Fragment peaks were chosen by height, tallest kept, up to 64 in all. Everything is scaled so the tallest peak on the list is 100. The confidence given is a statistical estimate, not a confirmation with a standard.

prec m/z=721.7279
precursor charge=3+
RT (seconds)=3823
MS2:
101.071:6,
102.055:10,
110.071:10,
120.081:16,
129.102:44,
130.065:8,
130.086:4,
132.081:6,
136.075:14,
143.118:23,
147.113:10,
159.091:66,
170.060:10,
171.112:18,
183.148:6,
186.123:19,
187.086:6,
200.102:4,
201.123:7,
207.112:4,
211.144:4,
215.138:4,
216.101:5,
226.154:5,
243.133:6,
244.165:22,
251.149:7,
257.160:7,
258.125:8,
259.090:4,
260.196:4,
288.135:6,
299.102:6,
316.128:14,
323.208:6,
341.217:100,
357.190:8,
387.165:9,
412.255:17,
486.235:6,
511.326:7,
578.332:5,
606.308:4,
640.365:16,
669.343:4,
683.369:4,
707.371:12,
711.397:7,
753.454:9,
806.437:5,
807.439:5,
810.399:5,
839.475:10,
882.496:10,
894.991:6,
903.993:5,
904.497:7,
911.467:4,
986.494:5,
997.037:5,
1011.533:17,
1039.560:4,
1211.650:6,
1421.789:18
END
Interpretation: VAWEAGKPLSIEEIEVAPPK
Probability: 99%
Other contenders: -
Chemical formula: C100H159N23O30 | Calculated mass: 2162.1623 Da | Mass error: -0.2 ppm | Bonds covered: 15 of 19 | Protein: Alcohol dehydrogenase class-3 (ADH5, P11766) | Measured neutral mass: 2162.162 Da
What each peak is:
  147.113 y1
  244.165 y2
  341.217 y3
  412.255 y4
  511.326 y5
  640.365 y6
  753.454 y7
  882.496 y8
  1011.533 y9
  1211.650 y11
  1421.789 y13
  711.397 y13++
  839.475 y16++
  903.993 y17++
  997.037 y18++
  171.112 b2
  357.190 b3
  486.235 b4
  1039.560 b10
  129.102 y1-H2O
  130.086 y1-NH3
  226.154 y2-H2O
  323.208 y3-H2O
  894.991 y17-H2O++
  143.118 a2
  183.148 internal PL-CO
  186.123 internal GK
  201.123 internal LS
  211.144 internal PL
  215.138 internal IE-CO
  243.133 internal IE
  257.160 internal AGK
  258.125 internal AW
  259.090 internal EE
  288.135 internal WE-CO
  316.128 internal WE
  387.165 internal AWE
  669.343 internal PLSIEE
  102.055 Imm-E
  159.091 Imm-W
  904.497 y17++ iso1

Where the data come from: Species sampled: Homo sapiens. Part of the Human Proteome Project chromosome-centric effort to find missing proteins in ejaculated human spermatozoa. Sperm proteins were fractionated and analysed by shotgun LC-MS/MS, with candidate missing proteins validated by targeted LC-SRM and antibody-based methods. Sample details: material: ejaculated spermatozoa. The peptide ions were fragmented by HCD.